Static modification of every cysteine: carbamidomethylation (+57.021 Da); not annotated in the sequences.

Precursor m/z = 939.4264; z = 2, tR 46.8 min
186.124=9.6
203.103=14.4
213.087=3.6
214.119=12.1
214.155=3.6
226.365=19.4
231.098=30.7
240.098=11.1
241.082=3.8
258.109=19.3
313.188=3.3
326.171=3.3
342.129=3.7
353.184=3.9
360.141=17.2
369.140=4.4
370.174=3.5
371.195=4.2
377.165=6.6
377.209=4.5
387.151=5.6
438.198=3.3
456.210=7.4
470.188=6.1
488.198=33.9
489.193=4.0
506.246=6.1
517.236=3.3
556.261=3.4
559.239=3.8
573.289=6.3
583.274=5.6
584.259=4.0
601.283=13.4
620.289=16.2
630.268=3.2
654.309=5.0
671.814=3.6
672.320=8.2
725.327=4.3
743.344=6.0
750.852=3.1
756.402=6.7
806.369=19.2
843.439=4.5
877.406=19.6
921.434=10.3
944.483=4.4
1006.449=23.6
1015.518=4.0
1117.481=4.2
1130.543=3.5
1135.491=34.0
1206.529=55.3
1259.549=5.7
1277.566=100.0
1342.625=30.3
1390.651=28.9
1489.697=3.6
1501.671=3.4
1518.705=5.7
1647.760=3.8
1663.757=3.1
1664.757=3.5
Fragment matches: y4 (506.246) | y5 (620.289) | y6 (806.369) | y7 (877.406) | y8 (1006.449) | y9 (1135.491) | y10 (1206.529) | y11 (1277.566) | y12 (1390.651) | y13 (1518.705) | y14 (1647.760) | b2 (231.098) | b3 (360.141) | b4 (488.198) | b5 (601.283) | b6 (672.320) | y9-H2O (1117.481) | y9-H2O^2+ (559.239) | y11-H2O (1259.549) | y13-H2O^2+ (750.852) | b2-H2O (213.087) | b3-H2O (342.129) | b4-H2O (470.188) | b5-H2O (583.274) | b5-NH3 (584.259) | b6-H2O (654.309) | a2 (203.103) | a5 (573.289) | int(EQ-H2O) (240.098) | int(EQ) (258.109) | int(QIA) (313.188) | int(EQI-H2O) (353.184) | int(EEQ-H2O) (369.140) | int(EQI) (371.195) | int(EEQ) (387.151)
Call: TEEQIAAEEAWNETEK, probability 99%
Molecular formula: C79H120N20O33
Error: +3.0 ppm
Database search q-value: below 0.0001
Organism: Homo sapiens
Measured neutral mass: 1876.838 Da

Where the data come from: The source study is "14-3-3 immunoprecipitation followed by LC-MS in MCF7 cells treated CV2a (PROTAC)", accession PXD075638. Sample species: Homo sapiens. Conditions of this sample: strain: MCF7; material: cells; extract: pan-14-3-3 immunoprecipitation. The sample was digested using trypsin. The fragmentation method was HCD, and the measurements were made on Orbitrap Exploris 480.